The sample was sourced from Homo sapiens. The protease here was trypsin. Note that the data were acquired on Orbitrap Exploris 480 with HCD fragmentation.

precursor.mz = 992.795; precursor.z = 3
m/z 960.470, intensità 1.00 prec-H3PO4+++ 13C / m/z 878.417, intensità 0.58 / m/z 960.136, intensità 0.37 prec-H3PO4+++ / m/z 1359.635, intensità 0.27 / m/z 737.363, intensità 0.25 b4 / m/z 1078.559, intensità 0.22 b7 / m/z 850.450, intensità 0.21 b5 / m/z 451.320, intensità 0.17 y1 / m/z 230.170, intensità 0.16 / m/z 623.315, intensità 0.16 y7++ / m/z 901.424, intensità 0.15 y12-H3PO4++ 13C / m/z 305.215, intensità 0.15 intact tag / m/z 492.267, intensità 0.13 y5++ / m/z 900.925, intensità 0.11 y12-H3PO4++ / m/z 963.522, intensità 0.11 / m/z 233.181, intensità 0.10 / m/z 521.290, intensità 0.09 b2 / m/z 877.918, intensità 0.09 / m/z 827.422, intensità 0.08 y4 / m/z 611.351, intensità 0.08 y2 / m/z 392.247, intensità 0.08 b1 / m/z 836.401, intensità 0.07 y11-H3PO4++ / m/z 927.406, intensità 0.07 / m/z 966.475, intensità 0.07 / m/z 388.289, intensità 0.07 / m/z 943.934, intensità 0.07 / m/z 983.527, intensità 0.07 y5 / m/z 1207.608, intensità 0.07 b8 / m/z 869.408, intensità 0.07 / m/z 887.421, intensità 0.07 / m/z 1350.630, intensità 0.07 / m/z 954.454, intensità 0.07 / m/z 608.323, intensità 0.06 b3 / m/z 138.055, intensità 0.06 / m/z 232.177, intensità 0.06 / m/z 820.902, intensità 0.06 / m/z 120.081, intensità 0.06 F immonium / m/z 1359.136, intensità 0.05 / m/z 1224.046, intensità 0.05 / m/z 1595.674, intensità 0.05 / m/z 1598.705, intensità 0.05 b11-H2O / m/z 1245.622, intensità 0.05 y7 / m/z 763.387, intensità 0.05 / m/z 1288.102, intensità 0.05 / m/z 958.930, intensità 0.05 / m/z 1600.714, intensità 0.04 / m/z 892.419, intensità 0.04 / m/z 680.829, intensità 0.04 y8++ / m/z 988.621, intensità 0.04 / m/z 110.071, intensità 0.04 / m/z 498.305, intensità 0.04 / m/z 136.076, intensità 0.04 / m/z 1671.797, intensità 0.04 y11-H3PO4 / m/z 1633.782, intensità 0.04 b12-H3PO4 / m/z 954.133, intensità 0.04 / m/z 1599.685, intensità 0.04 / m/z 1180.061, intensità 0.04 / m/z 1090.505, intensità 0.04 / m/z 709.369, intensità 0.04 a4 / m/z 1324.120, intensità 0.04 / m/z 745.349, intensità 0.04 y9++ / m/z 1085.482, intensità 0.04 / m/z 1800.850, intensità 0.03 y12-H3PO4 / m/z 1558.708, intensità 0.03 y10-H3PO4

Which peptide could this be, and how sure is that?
{"(tmtpro)-SESELIDELS(ph)EDFDRSEC(cam)K(tmtpro)": "confident, 99%"}

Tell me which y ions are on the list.
y1, y2, y4, y5, y7, y8 and y9.

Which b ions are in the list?
b1, b2, b3, b4, b5, b7 and b8.

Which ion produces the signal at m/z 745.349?
The signal at m/z 745.349 corresponds to y9++, namely the last 9 residues (EDFDRSECK), charge 2+.